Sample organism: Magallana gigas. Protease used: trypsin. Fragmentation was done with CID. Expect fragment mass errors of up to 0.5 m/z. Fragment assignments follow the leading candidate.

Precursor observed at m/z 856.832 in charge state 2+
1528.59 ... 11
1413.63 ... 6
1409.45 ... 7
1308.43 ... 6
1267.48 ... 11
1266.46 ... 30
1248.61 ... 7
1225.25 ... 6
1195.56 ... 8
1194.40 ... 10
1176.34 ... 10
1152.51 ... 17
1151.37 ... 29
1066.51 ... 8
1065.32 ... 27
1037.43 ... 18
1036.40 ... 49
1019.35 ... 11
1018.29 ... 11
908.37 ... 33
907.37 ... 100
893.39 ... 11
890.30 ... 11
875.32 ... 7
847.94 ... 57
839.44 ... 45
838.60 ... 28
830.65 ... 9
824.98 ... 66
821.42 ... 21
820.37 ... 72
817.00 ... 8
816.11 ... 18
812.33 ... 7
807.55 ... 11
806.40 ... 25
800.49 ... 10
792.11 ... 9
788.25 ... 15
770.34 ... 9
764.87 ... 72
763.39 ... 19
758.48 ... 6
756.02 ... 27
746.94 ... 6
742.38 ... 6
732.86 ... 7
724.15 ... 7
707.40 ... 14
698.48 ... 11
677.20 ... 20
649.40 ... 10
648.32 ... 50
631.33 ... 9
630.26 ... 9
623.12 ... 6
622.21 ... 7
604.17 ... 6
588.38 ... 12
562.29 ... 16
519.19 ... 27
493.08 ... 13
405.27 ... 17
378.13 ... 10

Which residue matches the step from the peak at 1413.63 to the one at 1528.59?
The peaks are 114.96 apart, matching aspartate (D) with residue mass 115.03.

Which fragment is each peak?
y3 +TER = 405.27, y4 +N = 519.19, y5 +E = 648.32, y6 +D = 763.39, y7 +G = 820.37, y8 +S = 907.37, y9 +E = 1036.40, y10 +D = 1151.37, y11 +D = 1266.46, y12 +M[+15.9949] = 1413.63, y12^2 = 707.40, y13 +D = 1528.59, y13^2 = 764.87, y14^2 +A = 800.49, b5 = 562.29, b6 +D = 677.20, b7 +E = 806.40, b8 +S = 893.39, b10 +GD = 1065.32, b11 +E = 1194.40, b12 +N = 1308.43, b13 +T = 1409.45, y5-H2O = 630.26, y5-NH3 = 631.33, y8-NH3 = 890.30, y9-NH3 = 1019.35, y11-H2O = 1248.61, b7-H2O = 788.25, b8-H2O = 875.32, b11-H2O = 1176.34, parent-H2O^2 = 847.94, y5 M+1 = 649.40, b7 M+1 = 807.55, y7 M+1 = 821.42, y8 M+1 = 908.37, y9 M+1 = 1037.43, b10 M+1 = 1066.51, y10 M+1 = 1152.51, b11 M+1 = 1195.56, y11 M+1 = 1267.48

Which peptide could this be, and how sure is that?
LADM[+15.9949]DDESGDENTER [99%]

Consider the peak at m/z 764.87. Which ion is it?
m/z 764.87 represents y13^2, namely the last 13 residues (DMDDESGDENTER), charge 2+.

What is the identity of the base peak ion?
m/z 907.37: y8, the last 8 residues (SGDENTER), charge 1+.

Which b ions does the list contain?
b5, b6, b7, b8, b10, b11, b12 and b13.

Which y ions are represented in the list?
y3, y4, y5, y6, y7, y8, y9, y10, y11, y12, y13 and y14.